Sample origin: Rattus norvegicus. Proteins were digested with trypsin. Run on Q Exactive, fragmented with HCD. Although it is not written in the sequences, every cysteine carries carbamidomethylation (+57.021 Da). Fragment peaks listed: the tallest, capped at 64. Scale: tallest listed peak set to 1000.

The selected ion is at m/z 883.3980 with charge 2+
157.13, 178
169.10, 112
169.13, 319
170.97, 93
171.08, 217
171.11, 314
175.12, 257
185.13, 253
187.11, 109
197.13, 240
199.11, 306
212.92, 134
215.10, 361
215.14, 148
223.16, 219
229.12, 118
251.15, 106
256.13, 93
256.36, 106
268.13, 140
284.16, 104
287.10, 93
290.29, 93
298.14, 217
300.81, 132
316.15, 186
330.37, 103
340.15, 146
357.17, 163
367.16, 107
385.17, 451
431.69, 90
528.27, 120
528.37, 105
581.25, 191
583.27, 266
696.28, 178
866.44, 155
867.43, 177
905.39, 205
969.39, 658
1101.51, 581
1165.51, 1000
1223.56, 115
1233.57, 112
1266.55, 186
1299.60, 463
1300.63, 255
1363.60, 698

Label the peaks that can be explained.
175.12 y_1, 581.25 y_4, 696.28 y_5, 969.39 y_7, 1165.51 y_9, 583.27 y_9^2, 1266.55 y_10, 1363.60 y_11, 215.10 b_2, 316.15 b_3, 905.39 y_7-CH4SO, 1101.51 y_9-CH4SO, 298.14 b_3-H2O, 385.17 b_4-H2O, 187.11 a_2, 169.13 internal PV-CO, 171.11 internal PT-CO, 197.13 internal PV, 199.11 internal PT

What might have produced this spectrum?
VDTSPTPVSWDVM(ox)CR
Est. probability: 0.99